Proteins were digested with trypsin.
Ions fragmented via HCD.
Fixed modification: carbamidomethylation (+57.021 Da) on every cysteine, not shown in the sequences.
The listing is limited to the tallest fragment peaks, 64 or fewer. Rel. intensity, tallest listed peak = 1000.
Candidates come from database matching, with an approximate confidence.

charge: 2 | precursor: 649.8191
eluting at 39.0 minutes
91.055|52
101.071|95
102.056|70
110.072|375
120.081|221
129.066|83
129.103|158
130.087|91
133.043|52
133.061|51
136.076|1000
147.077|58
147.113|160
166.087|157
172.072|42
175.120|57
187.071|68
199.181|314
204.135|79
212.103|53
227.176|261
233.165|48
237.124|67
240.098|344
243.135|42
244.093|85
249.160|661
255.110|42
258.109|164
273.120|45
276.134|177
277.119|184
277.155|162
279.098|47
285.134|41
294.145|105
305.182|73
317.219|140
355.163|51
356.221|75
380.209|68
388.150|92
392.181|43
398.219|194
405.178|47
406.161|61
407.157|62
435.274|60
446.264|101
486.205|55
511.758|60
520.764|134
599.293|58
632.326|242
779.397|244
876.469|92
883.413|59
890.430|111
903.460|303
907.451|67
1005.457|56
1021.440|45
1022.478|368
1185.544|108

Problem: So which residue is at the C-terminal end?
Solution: The residue is lysine (K).

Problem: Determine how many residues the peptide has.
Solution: Residue count: 11.

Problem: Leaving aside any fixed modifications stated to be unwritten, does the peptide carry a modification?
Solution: No modification to report.

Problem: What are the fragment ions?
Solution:
  147.113 y1
  317.219 y3
  446.264 y4
  632.326 y6
  779.397 y7
  907.451 y8
  1022.478 y9
  1185.544 y10
  277.155 b2
  392.181 b3
  129.103 y1-H2O
  130.087 y1-NH3
  890.430 y8-NH3
  1005.457 y9-NH3
  249.160 a2
  187.071 int(GE)
  244.093 int(DQ)
  276.134 int(QF)
  279.098 int(YD)
  407.157 int(YDQ)
  101.071 imm. Q
  102.056 imm. E
  120.081 imm. F
  136.076 imm. Y

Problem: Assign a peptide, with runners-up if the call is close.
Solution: IYDQFGEEGLK
Reliability: 99%

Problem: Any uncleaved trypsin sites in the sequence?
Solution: No site was missed.

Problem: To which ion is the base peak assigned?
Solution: m/z 136.076 is labelled imm. Y, which refers to the immonium ion of tyrosine.

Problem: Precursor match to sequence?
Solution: m/z (calc) = 649.8168; error = +3.6 ppm.